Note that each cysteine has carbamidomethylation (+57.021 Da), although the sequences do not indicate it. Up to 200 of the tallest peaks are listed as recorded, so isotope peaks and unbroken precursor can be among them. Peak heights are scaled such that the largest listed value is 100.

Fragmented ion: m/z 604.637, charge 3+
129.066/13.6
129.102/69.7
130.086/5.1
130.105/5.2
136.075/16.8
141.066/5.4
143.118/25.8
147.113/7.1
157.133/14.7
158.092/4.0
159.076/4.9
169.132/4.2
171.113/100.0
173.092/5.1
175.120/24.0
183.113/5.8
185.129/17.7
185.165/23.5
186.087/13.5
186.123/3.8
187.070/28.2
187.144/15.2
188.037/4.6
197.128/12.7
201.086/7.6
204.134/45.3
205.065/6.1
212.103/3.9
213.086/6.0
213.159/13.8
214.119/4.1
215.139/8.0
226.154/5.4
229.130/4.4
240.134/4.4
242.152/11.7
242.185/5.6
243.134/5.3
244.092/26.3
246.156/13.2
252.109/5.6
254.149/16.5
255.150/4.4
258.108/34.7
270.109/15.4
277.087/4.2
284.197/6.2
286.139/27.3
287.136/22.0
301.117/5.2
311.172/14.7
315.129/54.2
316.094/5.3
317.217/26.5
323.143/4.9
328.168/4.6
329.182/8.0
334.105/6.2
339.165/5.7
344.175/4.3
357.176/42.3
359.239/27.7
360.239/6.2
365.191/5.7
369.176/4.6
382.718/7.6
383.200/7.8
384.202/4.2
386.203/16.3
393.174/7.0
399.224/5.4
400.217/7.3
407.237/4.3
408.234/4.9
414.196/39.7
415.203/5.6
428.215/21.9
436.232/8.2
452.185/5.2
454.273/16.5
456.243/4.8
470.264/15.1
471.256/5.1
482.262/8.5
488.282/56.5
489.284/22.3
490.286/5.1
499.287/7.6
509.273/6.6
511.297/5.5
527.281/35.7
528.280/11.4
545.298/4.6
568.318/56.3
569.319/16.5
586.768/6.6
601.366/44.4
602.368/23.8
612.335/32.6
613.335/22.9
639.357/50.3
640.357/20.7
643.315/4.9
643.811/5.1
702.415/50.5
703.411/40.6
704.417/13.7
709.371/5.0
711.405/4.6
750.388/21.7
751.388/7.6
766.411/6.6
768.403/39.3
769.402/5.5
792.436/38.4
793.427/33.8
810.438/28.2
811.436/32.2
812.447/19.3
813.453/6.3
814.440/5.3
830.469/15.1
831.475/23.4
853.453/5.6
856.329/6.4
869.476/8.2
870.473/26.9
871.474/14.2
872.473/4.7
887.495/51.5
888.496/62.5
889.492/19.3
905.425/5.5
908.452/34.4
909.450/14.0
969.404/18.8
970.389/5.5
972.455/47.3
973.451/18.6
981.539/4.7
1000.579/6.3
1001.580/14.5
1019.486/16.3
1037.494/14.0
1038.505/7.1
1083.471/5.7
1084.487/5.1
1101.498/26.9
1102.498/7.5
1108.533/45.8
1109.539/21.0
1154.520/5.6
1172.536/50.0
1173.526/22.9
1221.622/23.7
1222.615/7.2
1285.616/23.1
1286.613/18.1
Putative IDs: {"LGADAVIAEGM[Oxidation]EAGGHIGK": "confident"}
PTMs: oxidation on M11
Molecular formula: C76H126N22O27S
Calculated mass: 1810.8883 Da
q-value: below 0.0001
Protein: Probable nitronate monooxygenase (fabK, A0AAX1K2D7)
Protein positions: 129-147
Observed mass: 1810.889 Da
Order taken from the database: L1-G2, G10-M11
Labelled peaks: y1-H2O 129.102 | y1-NH3 130.086 | y1-H2O isotope 130.105 | a2 143.118 | y1 147.113 | b2 171.113 | internal AGG 186.087 | y2-H2O 186.123 | y2 204.134 | b3 242.152 | internal GAD 244.092 | internal GGH 252.109 | internal ADA 258.108 | internal AVI 284.197 | internal DAV 286.139 | internal GADA 315.129 | internal EGM[Oxidation]-H2O 316.094 | y3 317.217 | a4 329.182 | internal EGM[Oxidation] 334.105 | b4-H2O 339.165 | b4 357.176 | internal GGHI 365.191 | internal DAVI 399.224 | a5 400.217 | b5 428.215 | y4 454.273 | a6 499.287 | b6-H2O 509.273 | y5 511.297 | b6 527.281 | b6 isotope 528.280 | y6 568.318 | y6 isotope 569.319 | y12 2+ 586.768 | y7 639.357 | y7 isotope 640.357 | y13 2+ 643.315 | y13 2+ isotope 643.811 | b8 711.405 | y8-H2O 750.388 | y8-H2O isotope 751.388 | y8 768.403 | y8 isotope 769.402 | y10-CH4SO 908.452 | y10-CH4SO isotope 909.450 | y10 972.455 | y10 isotope 973.451 | y11-CH4SO 1037.494 | y11-CH4SO isotope 1038.505 | y11 1101.498 | y11 isotope 1102.498 | y12-CH4SO 1108.533 | b12-CH4SO 1109.539 | y12-H2O 1154.520 | y12 1172.536 | y13-CH4SO 1221.622 | y13-CH4SO isotope 1222.615 | y13 1285.616 | y13 isotope 1286.613

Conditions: The sample was taken from Streptococcus mutans serotype C. Sample details: material: cytoplasmic membrane; medium: Terleckyj defined medium; genotype: sfp deletion. Proteins were subjected to digestion with trypsin. For these measurements the instrument was Q Exactive HF.